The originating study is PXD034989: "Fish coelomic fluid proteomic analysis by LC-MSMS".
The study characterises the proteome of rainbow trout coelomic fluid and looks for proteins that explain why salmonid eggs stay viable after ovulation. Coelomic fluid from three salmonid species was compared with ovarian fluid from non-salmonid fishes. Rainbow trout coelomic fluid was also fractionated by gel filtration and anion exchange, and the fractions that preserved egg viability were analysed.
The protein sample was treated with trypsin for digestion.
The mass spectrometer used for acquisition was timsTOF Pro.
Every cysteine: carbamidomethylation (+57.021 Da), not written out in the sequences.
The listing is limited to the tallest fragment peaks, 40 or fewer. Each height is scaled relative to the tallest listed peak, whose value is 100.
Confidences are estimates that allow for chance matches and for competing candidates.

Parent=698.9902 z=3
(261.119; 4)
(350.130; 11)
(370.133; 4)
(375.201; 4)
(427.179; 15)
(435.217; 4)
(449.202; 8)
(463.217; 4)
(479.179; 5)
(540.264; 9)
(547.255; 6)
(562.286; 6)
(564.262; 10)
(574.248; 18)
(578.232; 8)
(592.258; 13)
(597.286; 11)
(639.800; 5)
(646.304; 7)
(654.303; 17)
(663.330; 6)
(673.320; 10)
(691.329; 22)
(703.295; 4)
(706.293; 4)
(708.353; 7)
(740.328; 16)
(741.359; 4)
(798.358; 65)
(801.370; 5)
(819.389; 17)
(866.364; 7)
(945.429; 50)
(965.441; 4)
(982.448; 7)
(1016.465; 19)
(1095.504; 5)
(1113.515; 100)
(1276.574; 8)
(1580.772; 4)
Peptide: ELSDFVQYPAFGSGGEYTK
How sure: 99%
Error: -4.5 ppm
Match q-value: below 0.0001
Observed mass: 2093.949 Da
Matched peaks: 540.26 [y4+], 597.29 [y5+], 654.30 [y6+], 798.36 [y8+], 945.43 [y9+], 1016.47 [y10+], 1113.52 [y11+], 1276.57 [y12+], 592.26 [b5+], 691.33 [b6+], 819.39 [b7+], 982.45 [b8+], 1095.50 [y11-H2O+], 427.18 [b4-H2O+], 574.25 [b5-H2O+], 673.32 [b6-H2O+], 801.37 [b7-H2O+], 564.26 [a5+], 663.33 [a6+], 375.20 [int. FVQ], 449.20 [int. SDFV], 463.22 [int. LSDF]